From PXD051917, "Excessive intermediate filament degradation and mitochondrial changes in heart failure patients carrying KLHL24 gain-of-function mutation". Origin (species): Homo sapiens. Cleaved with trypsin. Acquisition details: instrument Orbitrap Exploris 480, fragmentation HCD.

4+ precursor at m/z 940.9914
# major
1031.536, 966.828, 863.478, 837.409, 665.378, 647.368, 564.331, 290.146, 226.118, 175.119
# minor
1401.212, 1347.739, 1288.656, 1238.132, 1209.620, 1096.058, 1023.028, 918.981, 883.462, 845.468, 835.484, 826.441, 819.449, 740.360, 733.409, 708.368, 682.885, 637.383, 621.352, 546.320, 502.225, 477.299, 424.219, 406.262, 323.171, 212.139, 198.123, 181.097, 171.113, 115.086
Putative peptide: (+304.21)-TASTPTPPQTGGGLEPQANGETPQVAVIVRPDDR
Certainty: confident
PTMs: a TMTpro tag on the N-terminus
Calculated mass: 3759.9352 Da
Precursor mass error: +0.3 ppm
Matched intensity: 89%
Backbone bonds with an ion: 19 of 33
Organism: Homo sapiens
Fragment ions: 863.478 b(6); 290.146 y(2); 665.378 b(4); 1031.536 y(19) 2+; 175.119 y(1); 226.118 int. PQ; 564.331 b(3); 647.368 b(4)-H2O; 966.828 y(28) 3+; 845.468 b(6)-H2O; 1288.656 y(25) 2+; 835.484 a(6); 323.171 int. PPQ; 477.299 b(2); 1238.132 y(24) 2+; 406.262 b(1); 1401.212 y(27) 2+; 682.885 y(12) 2+; 918.981 y(17) 2+; 502.225 y(4); 637.383 a(4); 733.409 y(13) 2+; 1023.028 y(19)-NH3 2+; 424.219 int. TPPQ; 883.462 y(16) 2+; 171.113 int. GL; 546.320 b(3)-H2O; 1096.058 y(20) 2+; 826.441 y(15) 2+; 198.123 int. PQ-CO; 1347.739 y(12)-NH3; 1209.620 y(23) 2+